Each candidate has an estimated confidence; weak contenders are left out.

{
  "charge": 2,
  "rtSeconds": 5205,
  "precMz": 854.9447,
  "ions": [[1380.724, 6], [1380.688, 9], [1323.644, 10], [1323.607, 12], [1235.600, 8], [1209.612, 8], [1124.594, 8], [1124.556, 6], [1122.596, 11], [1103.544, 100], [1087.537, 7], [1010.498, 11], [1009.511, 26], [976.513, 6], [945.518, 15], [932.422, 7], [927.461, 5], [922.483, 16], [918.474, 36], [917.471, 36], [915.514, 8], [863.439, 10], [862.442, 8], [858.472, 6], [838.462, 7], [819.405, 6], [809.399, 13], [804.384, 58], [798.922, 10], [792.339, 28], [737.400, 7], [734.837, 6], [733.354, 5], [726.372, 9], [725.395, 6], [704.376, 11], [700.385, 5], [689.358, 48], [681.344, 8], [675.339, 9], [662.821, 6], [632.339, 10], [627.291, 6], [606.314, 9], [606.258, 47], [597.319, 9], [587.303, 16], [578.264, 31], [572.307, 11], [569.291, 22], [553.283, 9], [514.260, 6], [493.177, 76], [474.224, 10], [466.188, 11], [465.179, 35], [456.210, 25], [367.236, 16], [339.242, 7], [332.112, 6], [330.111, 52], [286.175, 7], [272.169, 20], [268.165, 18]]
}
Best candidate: SLSDALISLQM(+15.99)VYPR (good, 90%)
Chemical formula: C75H125N19O24S; Error: -6.8 ppm; Explained intensity: 18%; Cleavages seen: 7 of 14; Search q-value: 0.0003; Protein match: Nck-associated protein 1 (NCKAP1, Q9Y2A7); Location: 202-216
Labelled peaks: y2 (272.169); y5 (681.344); y6 (809.399); y7 (922.483); y8 (1009.511); y9 (1122.596); b5 (474.224); b6 (587.303); b7 (700.385); y8-CH4SO (945.518); y9-NH3²⁺ (553.283); b5-H2O (456.210); b6-H2O (569.291)
Likely also present: AQLADSFHLQQFFR/2 at m/z 854.44, with y4 (597.319); b7 (733.354); y6 (838.462); y9 (1209.612)

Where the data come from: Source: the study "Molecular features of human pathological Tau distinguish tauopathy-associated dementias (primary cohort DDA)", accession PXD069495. The sample derives from Homo sapiens. The sample: material: cerebral cortex; clinical group: chronic traumatic encephalopathy; extract: sarkosyl-insoluble fraction. For digestion, trypsin was used. Mass spectrometer used: timsTOF Pro.